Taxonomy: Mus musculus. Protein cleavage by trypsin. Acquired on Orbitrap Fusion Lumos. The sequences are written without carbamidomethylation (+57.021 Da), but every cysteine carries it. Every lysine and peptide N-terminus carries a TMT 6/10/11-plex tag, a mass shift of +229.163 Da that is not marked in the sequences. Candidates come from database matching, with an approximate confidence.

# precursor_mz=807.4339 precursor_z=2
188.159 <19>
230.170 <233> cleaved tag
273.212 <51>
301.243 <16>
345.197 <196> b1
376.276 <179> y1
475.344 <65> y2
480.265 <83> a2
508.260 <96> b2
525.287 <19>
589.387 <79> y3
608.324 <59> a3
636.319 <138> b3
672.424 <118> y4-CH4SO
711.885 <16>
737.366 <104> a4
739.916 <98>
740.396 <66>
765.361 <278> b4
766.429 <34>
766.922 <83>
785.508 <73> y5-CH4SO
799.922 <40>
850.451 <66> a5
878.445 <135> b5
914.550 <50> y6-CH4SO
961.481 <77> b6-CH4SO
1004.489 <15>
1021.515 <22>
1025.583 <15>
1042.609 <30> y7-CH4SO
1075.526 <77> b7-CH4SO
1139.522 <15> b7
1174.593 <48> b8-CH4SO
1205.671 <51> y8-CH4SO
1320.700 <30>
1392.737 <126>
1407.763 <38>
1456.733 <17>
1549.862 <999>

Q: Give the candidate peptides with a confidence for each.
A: DYQELM[+15.9949]NVK
Probability: 99%
Close rivals: nothing close

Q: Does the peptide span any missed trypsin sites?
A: No site was missed.

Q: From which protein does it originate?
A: Keratin, type II cytoskeletal 2 epidermal (KRT2, P35908, Homo sapiens), residues 462 to 470.